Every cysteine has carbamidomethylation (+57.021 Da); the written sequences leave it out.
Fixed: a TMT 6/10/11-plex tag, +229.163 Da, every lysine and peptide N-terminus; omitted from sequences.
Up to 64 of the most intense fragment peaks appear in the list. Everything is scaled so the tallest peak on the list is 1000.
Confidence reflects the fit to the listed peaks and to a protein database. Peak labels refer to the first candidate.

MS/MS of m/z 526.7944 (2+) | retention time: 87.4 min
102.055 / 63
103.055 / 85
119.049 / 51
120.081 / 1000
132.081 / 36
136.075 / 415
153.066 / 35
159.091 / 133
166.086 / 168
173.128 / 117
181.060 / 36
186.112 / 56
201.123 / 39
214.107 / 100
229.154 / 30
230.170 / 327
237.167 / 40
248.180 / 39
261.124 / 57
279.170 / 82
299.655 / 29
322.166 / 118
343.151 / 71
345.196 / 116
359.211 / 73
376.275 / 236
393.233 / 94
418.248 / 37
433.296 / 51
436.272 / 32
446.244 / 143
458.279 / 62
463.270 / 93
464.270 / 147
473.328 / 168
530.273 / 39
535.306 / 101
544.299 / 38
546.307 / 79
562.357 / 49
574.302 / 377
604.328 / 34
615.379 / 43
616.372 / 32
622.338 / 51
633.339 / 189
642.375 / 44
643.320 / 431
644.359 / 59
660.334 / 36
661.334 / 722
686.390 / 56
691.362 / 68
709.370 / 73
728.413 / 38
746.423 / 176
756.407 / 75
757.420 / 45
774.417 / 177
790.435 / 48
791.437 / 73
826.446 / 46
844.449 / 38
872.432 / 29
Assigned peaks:
mz,ion
166.086,y(1)
279.170,y(2)
345.196,b(1)
446.244,b(2)
574.302,b(3)
661.334,b(4)
774.417,b(5)
691.362,y(6)-NH3
643.320,b(4)-H2O
756.407,b(5)-H2O
418.248,a(2)
546.307,a(3)
633.339,a(4)
746.423,a(5)
173.128,int(SI-CO)
201.123,int(SI)
120.081,F immonium
230.170,cleaved tag
Ranked matches: {"DTQSIIF": "very strong, 98%"}
Modified residues: only the fixed ones | Matched intensity: 57% | Peptide ends: one end was not made by the enzyme

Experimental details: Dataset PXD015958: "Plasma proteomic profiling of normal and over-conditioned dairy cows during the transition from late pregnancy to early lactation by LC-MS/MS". Sample origin: Bos taurus. Sample conditions: strain: Holstein; material: blood plasma. Proteolytic enzyme: trypsin. Spectra were acquired on Q Exactive Plus.